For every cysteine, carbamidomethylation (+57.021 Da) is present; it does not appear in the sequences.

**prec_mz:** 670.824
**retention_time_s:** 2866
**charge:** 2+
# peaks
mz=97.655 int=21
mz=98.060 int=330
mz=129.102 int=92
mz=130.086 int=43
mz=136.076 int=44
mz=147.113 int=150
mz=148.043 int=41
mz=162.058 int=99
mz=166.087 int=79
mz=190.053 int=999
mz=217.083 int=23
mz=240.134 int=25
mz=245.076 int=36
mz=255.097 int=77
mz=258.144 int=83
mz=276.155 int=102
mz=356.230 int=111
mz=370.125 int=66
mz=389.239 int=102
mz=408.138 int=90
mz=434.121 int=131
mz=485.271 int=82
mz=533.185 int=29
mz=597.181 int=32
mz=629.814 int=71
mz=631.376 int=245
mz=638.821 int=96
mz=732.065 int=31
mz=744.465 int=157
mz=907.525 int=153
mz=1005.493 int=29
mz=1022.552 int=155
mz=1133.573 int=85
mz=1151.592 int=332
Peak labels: 147.11 is y1, 276.16 is y2, 389.24 is y3, 631.38 is y4, 744.47 is y5, 907.53 is y6, 1022.55 is y7, 1151.59 is y8, 190.05 is b1, 434.12 is b3, 597.18 is b4, 129.10 is y1-H2O, 130.09 is y1-NH3, 258.14 is y2-H2O, 1133.57 is y8-H2O, 255.10 is b2-CH4SO, 370.13 is b3-CH4SO, 533.19 is b4-CH4SO, 162.06 is a1, 638.82 is precursor-CH4SO++, 217.08 is ED-CO internal, 245.08 is ED internal, 356.23 is IK[+114.0429] internal, 408.14 is EDY internal, 485.27 is K[+114.0429]IE internal, 136.08 is Y immonium
Peptide candidates:
1) [+42.0106]-M[+15.9949]EDYIK[+114.0429]IEK | very strong, 99%
Monoisotopic mass: 1339.6330 Da; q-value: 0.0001; Observed mass: 1339.633 Da; Order taken from the database: none

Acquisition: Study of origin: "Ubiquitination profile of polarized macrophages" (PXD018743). Sampled organism(s): Mus musculus. The sample: material: macrophages; treatment: lipopolysaccharide; extract: K-ε-GG ubiquitin remnant peptide enrichment. The proteins underwent trypsin digestion. Data were collected with HCD fragmentation on Q Exactive.